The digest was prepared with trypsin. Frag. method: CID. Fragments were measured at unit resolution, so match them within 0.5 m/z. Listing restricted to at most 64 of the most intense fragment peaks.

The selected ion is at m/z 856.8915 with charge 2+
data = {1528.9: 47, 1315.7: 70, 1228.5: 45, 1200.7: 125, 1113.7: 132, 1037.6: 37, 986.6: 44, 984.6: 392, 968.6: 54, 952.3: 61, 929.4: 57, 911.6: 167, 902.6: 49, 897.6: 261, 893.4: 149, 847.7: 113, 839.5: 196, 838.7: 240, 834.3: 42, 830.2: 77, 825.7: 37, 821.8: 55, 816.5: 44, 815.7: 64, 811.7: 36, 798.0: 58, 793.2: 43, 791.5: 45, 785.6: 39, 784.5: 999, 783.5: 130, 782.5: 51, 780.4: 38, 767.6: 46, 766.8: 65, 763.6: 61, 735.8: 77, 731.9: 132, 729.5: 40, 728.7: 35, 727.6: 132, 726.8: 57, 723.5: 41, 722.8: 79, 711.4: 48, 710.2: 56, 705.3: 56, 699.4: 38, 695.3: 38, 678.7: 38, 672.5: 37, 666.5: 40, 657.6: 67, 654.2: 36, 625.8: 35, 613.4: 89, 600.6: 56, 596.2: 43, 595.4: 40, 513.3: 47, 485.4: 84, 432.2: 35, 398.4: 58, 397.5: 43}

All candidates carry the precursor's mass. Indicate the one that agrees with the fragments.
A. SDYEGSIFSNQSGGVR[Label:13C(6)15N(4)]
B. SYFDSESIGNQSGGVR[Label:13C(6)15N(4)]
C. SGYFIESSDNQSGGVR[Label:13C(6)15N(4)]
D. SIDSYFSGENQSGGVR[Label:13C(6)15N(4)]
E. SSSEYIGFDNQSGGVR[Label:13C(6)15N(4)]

Answer: B (SYFDSESIGNQSGGVR[Label:13C(6)15N(4)]). The matched b and y ions number 8 for A, 19 for B, 10 for C, 9 for D and 9 for E.

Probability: 99%
Interpreted peaks:
485.4,y5
613.4,y6
727.6,y7
784.5,y8
897.6,y9
984.6,y10
1113.7,y11
1200.7,y12
731.9,y14++
513.3,b4
729.5,b6
816.5,b7
929.4,b8
986.6,b9
1528.9,b15
595.4,y6-H2O
911.6,b8-H2O
968.6,b9-H2O
847.7,parent-H2O++
728.7,y7 isotope
785.6,y8 isotope